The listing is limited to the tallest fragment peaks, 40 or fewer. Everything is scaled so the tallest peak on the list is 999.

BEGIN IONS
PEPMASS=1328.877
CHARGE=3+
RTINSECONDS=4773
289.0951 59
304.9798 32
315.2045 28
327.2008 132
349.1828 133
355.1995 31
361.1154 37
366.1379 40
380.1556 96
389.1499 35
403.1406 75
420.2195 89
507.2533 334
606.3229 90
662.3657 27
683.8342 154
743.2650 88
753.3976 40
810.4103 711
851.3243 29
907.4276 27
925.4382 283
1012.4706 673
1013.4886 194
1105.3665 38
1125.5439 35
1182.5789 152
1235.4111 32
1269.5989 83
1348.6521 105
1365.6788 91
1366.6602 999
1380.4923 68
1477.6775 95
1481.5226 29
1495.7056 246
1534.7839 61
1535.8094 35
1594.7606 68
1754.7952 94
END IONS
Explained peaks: [(349.1828, "y3"), (420.2195, "y4"), (507.2533, "y5"), (606.3229, "y6"), (753.3976, "y7"), (810.4103, "y8"), (925.4382, "y9"), (1012.4706, "y10"), (1125.5439, "y11"), (1182.5789, "y12"), (1269.5989, "y13"), (1366.6602, "y14"), (683.8342, "y14^2"), (1495.7056, "y15"), (1594.7606, "y16"), (1754.7952, "y17"), (289.0951, "b3"), (403.1406, "b4"), (1105.3665, "b10"), (1380.4923, "b12"), (1481.5226, "b13"), (907.4276, "y9-H2O"), (1348.6521, "y14-H2O"), (1477.6775, "y15-H2O"), (743.2650, "b7-NH3"), (1235.4111, "b11-NH3"), (355.1995, "int(PSGI)"), (361.1154, "int(C[Carbamidomethyl]AE)"), (389.1499, "int(C[Carbamidomethyl]VE)")]
Match: C[Carbamidomethyl]GANGNWDDDFQTFC[Carbamidomethyl]AENQC[Carbamidomethyl]VEPSGISN[Deamidated]GFVSASSR - 99%
Mods: carbamidomethylation on C1, carbamidomethylation on C15, carbamidomethylation on C20 and deamidation on N28; Calculated mass: 3983.6057 Da; Protein match: Sushi, von Willebrand factor type A, EGF and pentraxin domain-containing protein 1 (DPMN_082738, A0A9D3Y9T2); Position in protein: 2888-2923; Taxon: Dreissena polymorpha; Observed mass: 3983.609 Da

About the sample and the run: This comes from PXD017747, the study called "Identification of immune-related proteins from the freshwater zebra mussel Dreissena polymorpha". Organism of origin: Dreissena polymorpha. The study looks for immune proteins of the zebra mussel Dreissena polymorpha by exposing pooled hemolymph ex vivo for 4 h to the protozoan Cryptosporidium parvum or to RNA poly I:C (a virus mimic), against unexposed controls. Hemocytes and plasma were analysed separately by label-free shotgun proteomics, with five replicates per condition and compartment. Proteolytic enzyme: trypsin. MS/MS acquired on Q Exactive HF.